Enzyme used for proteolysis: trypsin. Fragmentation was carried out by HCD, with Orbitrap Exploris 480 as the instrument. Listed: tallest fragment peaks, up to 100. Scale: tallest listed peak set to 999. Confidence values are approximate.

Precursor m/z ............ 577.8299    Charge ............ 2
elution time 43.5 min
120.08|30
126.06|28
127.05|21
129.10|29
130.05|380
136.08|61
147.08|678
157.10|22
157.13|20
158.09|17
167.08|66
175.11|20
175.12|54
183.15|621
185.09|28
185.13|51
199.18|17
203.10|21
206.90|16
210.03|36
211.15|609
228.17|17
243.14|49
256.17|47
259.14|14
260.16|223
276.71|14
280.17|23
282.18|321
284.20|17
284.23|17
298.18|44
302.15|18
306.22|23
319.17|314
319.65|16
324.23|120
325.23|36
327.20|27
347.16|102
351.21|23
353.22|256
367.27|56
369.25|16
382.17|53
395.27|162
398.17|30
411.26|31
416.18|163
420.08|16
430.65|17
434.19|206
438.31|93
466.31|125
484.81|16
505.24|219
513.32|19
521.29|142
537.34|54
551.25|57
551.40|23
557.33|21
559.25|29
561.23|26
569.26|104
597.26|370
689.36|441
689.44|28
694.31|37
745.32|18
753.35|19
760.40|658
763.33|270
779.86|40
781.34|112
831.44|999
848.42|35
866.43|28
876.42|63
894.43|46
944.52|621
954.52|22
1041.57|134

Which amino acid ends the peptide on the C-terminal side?
Arginine, symbol R.

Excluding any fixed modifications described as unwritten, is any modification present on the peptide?
Nope.

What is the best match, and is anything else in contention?
LPLAALAADSGR
Chance of being right: 99%

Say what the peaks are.
157.13 (int(LA-CO)), 158.09 (y1-NH3), 175.12 (y1), 183.15 (a2), 185.13 (int(LA)), 211.15 (b2), 256.17 (int(LAA)), 282.18 (int(PLA)), 302.15 (y3-NH3), 306.22 (b3-H2O), 319.17 (y3), 324.23 (b3), 327.20 (int(AALA)), 353.22 (int(PLAA)), 367.27 (a4), 369.25 (int(LAAL)), 395.27 (b4), 438.31 (a5), 466.31 (b5), 505.24 (y5), 521.29 (y11 2+), 537.34 (int(PLAALA)), 559.25 (y6-NH3), 689.36 (y7), 760.40 (y8), 831.44 (y9), 944.52 (y10), 1041.57 (y11)

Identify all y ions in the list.
y1, y3, y5, y7, y8, y9, y10 and y11.

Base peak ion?
The peak at m/z 831.44 is y9: the last 9 residues (AALAADSGR), charge 1+.